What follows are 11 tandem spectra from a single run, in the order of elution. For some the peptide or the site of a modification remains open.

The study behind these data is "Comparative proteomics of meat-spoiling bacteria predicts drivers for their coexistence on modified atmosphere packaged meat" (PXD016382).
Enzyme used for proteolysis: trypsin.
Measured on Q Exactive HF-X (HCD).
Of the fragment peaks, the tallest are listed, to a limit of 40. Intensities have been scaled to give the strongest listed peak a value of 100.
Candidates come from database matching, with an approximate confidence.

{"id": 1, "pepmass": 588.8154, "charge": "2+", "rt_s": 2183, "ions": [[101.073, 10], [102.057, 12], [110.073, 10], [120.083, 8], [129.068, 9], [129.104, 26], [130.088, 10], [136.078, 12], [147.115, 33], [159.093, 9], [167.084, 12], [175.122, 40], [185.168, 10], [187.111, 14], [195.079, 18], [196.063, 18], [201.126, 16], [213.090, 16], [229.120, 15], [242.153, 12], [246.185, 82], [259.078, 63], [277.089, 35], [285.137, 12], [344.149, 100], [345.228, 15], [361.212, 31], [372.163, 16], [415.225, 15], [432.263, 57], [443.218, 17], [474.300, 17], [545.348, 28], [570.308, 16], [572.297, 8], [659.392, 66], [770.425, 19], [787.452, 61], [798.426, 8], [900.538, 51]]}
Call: EM[Oxidation]IQNISAVR
ID confidence: 99%
Elemental formula: C48H85N15O17S; Monoisotopic mass: 1175.5969 Da; Error: +16.5 ppm; Share of listed intensity explained: 50%; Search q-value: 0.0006
Marked peaks: y6 (659.392), b2-18 (259.078), y7 (787.452), y4 (432.263), y8 (900.538), y1 (175.122), b2 (277.089), y5 (545.348), y7-17 (770.425), b3-18 (372.163), b2-64 (213.090), internal IS (201.126), y3 (345.228), a1 (102.057), internal IQ (242.153), imm(Q) (101.073)

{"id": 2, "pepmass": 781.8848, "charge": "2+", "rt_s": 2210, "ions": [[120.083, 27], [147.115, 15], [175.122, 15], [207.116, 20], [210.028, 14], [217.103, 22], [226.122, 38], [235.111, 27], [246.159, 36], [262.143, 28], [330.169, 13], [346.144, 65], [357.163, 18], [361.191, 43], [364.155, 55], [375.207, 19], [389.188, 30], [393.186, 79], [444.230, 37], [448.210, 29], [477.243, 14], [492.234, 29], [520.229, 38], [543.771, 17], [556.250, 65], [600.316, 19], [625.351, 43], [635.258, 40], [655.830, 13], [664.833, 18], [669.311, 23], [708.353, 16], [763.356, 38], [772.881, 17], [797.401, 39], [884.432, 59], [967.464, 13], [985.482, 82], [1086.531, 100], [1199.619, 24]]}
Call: FSELTTSGDHIEAR
ID confidence: 99%
Elemental formula: C66H103N19O25; Monoisotopic mass: 1561.7372 Da; Error: +11.4 ppm; Share of listed intensity explained: 58%; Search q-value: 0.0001
Marked peaks: y10 (1086.531), y9 (985.482), b3-18 (346.144), y8 (884.432), b3 (364.155), y5 (625.351), y7 (797.401), y2 (246.159), b2 (235.111), imm(F) (120.083), y11 (1199.619), b2-18 (217.103), a2 (207.116), y3 (375.207), y11^2 (600.316), y12^2 (664.833), y10^2 (543.771), prec-18^2 (772.881), y13^2 (708.353), y1 (175.122), b4 (477.243), internal SEL (330.169), y12-18^2 (655.830), y9-18 (967.464)

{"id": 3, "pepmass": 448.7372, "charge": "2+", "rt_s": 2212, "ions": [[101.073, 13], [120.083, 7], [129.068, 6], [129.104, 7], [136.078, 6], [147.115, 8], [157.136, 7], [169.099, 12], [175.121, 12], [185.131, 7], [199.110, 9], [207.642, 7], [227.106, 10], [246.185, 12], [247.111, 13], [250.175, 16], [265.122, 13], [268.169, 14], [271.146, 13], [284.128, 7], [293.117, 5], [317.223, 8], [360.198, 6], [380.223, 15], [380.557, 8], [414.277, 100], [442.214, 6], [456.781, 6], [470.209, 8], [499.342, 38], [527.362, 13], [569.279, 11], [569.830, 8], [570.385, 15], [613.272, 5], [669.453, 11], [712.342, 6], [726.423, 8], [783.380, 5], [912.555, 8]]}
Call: IAVMYDGK
ID confidence: 90%
Elemental formula: C40H65N9O12S; Monoisotopic mass: 895.4473 Da; Error: +13.9 ppm; Share of listed intensity explained: 11%; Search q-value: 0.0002
Marked peaks: y1 (147.115), b2 (185.131), a2 (157.136), y1-18 (129.104), y6 (712.342), imm(Y) (136.078), y7 (783.380), y5 (613.272)

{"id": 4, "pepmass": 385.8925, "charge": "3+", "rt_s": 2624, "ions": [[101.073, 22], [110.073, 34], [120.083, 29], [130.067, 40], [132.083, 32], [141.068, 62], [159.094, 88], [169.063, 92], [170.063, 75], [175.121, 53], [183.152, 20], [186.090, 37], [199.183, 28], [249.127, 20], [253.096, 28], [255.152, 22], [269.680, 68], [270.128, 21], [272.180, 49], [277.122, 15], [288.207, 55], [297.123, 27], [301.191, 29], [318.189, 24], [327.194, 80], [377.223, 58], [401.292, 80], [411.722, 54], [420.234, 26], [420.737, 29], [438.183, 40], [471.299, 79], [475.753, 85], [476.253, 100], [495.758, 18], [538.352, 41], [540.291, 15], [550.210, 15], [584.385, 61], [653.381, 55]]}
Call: IIFELGGAHAK
ID confidence: 60%
Marked peaks: y7^2 (327.194), y7 (653.381), imm(H) (110.073), imm(F) (120.083), a2 (199.183), y6 (540.291)

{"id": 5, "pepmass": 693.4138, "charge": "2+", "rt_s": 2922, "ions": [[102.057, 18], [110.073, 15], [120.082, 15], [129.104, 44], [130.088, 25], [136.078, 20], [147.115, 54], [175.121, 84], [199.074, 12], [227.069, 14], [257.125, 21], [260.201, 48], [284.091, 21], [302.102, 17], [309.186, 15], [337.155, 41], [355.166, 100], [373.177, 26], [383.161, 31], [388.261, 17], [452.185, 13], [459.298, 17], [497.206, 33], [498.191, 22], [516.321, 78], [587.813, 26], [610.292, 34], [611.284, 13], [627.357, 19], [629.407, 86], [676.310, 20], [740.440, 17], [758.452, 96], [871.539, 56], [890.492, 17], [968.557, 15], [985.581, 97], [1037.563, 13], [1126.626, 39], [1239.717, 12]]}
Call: IREIDVLTGEIK
ID confidence: 90%
Elemental formula: C61H108N16O20; Monoisotopic mass: 1384.7926 Da; Error: +14.8 ppm; Share of listed intensity explained: 19%; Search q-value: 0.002
Marked peaks: y1 (147.115), y2 (260.201), y1-18 (129.104), b10 (1126.626), y1-17 (130.088), b5 (627.357), imm(E) (102.057), b11 (1239.717)

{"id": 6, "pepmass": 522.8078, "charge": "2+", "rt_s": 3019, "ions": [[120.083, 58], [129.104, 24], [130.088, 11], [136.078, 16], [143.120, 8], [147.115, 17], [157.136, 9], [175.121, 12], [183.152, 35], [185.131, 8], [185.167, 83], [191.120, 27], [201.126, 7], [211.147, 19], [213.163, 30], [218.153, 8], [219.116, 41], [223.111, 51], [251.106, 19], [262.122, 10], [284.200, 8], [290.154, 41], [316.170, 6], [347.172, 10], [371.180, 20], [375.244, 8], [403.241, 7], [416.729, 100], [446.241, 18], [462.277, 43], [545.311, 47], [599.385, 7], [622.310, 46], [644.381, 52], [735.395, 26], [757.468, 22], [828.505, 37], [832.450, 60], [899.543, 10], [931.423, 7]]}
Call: IVPLC[Carbamidomethyl]PFAK
ID confidence: 99%
Elemental formula: C50H81N11O11S; Monoisotopic mass: 1043.5838 Da; Error: +16.5 ppm; Share of listed intensity explained: 62%; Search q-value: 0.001
Marked peaks: y7^2 (416.729), a2 (185.167), y7 (832.450), imm(F) (120.083), y5 (622.310), y4 (462.277), internal FA (219.116), internal PL-28 (183.152), b2 (213.163), internal FA-28 (191.120), y6 (735.395), y1-18 (129.104), internal PLC[Carbamidomethyl] (371.180), internal PL (211.147), y1 (147.115), y1-17 (130.088), y2 (218.153), y2-17 (201.126), internal PFA (316.170)

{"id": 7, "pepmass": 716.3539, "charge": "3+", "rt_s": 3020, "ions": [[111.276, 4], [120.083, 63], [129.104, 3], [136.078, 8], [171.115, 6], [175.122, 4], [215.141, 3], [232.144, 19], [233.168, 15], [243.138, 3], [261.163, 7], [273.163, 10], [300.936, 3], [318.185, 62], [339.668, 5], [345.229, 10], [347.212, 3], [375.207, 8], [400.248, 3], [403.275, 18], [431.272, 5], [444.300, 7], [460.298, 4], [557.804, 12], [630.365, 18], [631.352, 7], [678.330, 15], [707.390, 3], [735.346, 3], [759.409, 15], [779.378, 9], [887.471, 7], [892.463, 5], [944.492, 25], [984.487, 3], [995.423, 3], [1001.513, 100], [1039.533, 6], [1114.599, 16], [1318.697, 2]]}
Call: EMKEQDAYIFITPEYNR
ID confidence: 90%
Elemental formula: C96H143N23O31S; Monoisotopic mass: 2146.0041 Da; Error: +16.6 ppm; Share of listed intensity explained: 23%; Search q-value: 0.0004
Marked peaks: imm(F) (120.083), y5 (678.330), y6 (779.378), imm(Y) (136.078), y8 (1039.533), y7 (892.463), y5^2 (339.668), y1 (175.122), b8 (995.423)
Looks chimeric with: LGFIGGQEGEVIGR [z=2] - b2 (171.115), y2 (232.144), b3 (318.185), y3 (345.229), b4 (431.272), y4 (444.300), y6 (630.365), y7 (759.409), y8 (887.471), y9 (944.492), y10 (1001.513), y11 (1114.599), y13 (1318.697)

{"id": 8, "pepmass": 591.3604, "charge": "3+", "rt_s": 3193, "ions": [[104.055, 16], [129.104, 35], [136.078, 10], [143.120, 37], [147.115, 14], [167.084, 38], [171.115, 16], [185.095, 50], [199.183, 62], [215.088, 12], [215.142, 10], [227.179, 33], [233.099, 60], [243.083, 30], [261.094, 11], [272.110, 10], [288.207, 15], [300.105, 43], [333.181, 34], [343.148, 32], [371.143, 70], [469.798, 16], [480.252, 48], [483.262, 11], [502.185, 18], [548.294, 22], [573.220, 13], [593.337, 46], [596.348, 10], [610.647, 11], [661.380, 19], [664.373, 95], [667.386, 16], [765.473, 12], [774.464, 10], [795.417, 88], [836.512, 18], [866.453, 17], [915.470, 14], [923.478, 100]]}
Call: AVPNGTIIAVATPLHIGK
ID confidence: 60%
Marked peaks: a2 (143.120), y8 (836.512), b2 (171.115), y1 (147.115), y7 (765.473)

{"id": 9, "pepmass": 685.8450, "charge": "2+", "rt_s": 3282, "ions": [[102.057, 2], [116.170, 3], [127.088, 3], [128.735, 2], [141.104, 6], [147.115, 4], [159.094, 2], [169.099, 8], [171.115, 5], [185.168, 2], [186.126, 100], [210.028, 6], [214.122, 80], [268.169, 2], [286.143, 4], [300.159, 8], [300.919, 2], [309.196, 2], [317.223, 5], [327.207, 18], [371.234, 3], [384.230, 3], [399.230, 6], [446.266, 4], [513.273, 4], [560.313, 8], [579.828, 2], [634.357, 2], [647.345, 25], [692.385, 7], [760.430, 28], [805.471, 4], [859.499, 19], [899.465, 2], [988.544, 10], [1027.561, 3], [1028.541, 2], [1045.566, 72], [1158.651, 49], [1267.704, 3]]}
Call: GTEDYISSVLMR
ID confidence: 60%
Marked peaks: y6 (692.385), y7 (805.471)

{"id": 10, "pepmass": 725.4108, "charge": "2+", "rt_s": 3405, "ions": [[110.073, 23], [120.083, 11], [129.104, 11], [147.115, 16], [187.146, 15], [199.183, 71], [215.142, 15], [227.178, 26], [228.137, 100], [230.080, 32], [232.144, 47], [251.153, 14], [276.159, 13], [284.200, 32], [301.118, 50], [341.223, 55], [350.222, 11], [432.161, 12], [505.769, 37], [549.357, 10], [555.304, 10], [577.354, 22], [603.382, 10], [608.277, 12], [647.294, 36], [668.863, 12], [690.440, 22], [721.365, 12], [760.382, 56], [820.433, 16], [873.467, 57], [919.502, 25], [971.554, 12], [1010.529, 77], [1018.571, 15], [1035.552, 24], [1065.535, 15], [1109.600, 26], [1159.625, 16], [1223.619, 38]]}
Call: LNIVHLIWNDGR
ID confidence: 99%
Elemental formula: C66H104N20O17; Monoisotopic mass: 1448.7888 Da; Error: +12.6 ppm; Share of listed intensity explained: 67%; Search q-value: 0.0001
Marked peaks: b2 (228.137), y8 (1010.529), internal LI-28 (199.183), y7 (873.467), y6 (760.382), b3 (341.223), y2 (232.144), y8^2 (505.769), y5 (647.294), internal ND (230.080), internal LI (227.178), y9 (1109.600), imm(H) (110.073), b6 (690.440), b5 (577.354), internal HL (251.153), y11^2 (668.863), internal IVH (350.222), y9^2 (555.304), a5 (549.357)

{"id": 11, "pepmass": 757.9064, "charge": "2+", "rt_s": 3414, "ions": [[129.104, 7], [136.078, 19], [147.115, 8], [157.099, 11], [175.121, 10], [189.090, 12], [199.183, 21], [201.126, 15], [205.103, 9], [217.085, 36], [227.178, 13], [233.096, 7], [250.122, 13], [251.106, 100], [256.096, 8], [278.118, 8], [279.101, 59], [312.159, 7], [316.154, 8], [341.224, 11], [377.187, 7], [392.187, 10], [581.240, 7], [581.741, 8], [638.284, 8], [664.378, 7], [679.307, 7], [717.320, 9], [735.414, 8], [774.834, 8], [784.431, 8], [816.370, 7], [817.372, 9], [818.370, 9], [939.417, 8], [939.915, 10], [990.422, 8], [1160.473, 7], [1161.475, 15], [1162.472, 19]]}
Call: SEVTSYIAGLAFEK
ID confidence: 90%
Elemental formula: C69H107N15O23; Monoisotopic mass: 1513.7664 Da; Error: +21.0 ppm; Share of listed intensity explained: 19%; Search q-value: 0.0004
Marked peaks: b2 (217.085), imm(Y) (136.078), a2 (189.090), y7 (735.414), b3 (316.154), y1 (147.115), y1-18 (129.104), y6 (664.378)
Looks chimeric with: DYLSELDSAIGDGDHGMNMAR [z=3] - y1 (175.121), b2 (279.101), b3 (392.187), y6 (679.307), y7 (816.370), y11 (1160.473)